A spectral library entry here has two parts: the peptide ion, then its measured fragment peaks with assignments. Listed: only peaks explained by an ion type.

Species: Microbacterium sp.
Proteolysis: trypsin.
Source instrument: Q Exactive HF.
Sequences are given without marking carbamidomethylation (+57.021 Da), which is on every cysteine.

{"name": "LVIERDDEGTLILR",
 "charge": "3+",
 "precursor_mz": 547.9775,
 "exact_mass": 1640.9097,
 "msms": [[129.113,1,"imm. R"],[158.093,2,"y(1)-NH3"],[175.119,29,"y(1)"],[185.165,100,"a(2)"],[187.144,2,"int(TL-CO)"],[213.160,23,"b(2)"],[215.140,5,"int(TL)"],[243.135,1,"int(IE)"],[271.175,7,"y(2)-NH3"],[288.203,8,"y(2)"],[401.287,14,"y(3)"],[514.265,2,"int(IERD)"],[514.372,8,"y(4)"],[615.417,1,"y(5)"],[672.440,10,"y(6)"],[715.386,19,"y(12)++"],[764.918,5,"y(13)++"],[801.482,8,"y(7)"],[841.447,2,"b(7)"],[1027.507,1,"b(9)"],[1031.543,4,"y(9)"]]}
Chance of being right: 99%

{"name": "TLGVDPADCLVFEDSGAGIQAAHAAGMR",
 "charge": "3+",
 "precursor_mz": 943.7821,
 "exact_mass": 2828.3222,
 "msms": [[213.086,3,"int(DP)"],[215.139,100,"b(2)"],[246.126,2,"int(CL-CO)"],[254.150,9,"b(3)-H2O"],[272.125,14,"int(GVD)"],[272.160,97,"b(3)"],[274.123,10,"int(CL)"],[276.065,4,"int(DC)"],[277.119,7,"int(FE)"],[284.125,36,"int(DPA)"],[306.158,3,"y(2)"],[343.235,24,"a(4)"],[347.100,3,"int(ADC)"],[363.179,20,"y(3)"],[369.178,3,"int(GVDP)"],[371.230,11,"b(4)"],[373.188,4,"int(CLV)"],[385.207,4,"int(LGVD)"],[389.148,9,"int(DCL)"],[392.143,3,"int(FED)"],[399.150,13,"int(DPAD)"],[434.216,23,"y(4)"],[444.151,13,"int(PADC)"],[468.245,10,"b(5)-H2O"],[486.258,21,"b(5)"],[488.217,5,"int(DCLV)"],[505.255,27,"y(5)"],[557.238,24,"int(PADCL)"],[642.314,28,"y(6)"],[656.309,25,"int(PADCLV)"],[713.351,28,"y(7)"],[784.393,24,"y(8)"],[895.423,8,"y(9)-NH3"],[912.445,46,"y(9)"],[1082.551,32,"y(11)"],[1153.592,11,"y(12)"],[1210.611,15,"y(13)"],[1297.642,30,"y(14)"],[1412.669,23,"y(15)"],[1541.724,21,"y(16)"],[1688.781,35,"y(17)"],[1787.846,11,"y(18)"]]}
Chance of being right: 99%